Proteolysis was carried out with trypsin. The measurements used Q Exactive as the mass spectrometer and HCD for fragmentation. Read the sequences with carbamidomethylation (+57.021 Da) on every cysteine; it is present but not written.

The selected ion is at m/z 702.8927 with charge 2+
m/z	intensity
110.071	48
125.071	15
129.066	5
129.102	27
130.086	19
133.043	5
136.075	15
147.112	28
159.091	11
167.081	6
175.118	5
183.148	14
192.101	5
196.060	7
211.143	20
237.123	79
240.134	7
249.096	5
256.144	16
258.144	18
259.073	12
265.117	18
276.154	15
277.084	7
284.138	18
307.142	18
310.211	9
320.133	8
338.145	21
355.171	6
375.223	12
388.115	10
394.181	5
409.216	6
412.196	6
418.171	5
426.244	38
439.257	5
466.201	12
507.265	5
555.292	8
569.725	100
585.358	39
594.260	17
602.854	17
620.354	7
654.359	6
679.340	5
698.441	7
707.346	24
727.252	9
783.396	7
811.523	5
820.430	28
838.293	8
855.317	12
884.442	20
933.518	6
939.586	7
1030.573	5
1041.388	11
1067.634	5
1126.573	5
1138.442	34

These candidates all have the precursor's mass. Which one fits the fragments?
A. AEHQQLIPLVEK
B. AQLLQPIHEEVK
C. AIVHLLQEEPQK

A, sequence AEHQQLIPLVEK.

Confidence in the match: 99%
Fragment ions: 110.071 is immonium H, 585.358 is y5, 147.112 is y1, 820.430 is b7, 129.102 is y1-H2O, 707.346 is b6, 338.145 is b3, 130.086 is y1-NH3, 258.144 is y2-H2O, 602.854 is y10(2+), 594.260 is b5, 276.154 is y2, 375.223 is y3, 466.201 is b4, 310.211 is int(PLV), 320.133 is b3-H2O, 698.441 is y6, 939.586 is y8, 394.181 is int(HQQ), 439.257 is int(PLVE), 811.523 is y7, 1030.573 is b9, 1067.634 is y9, 507.265 is int(HQQL)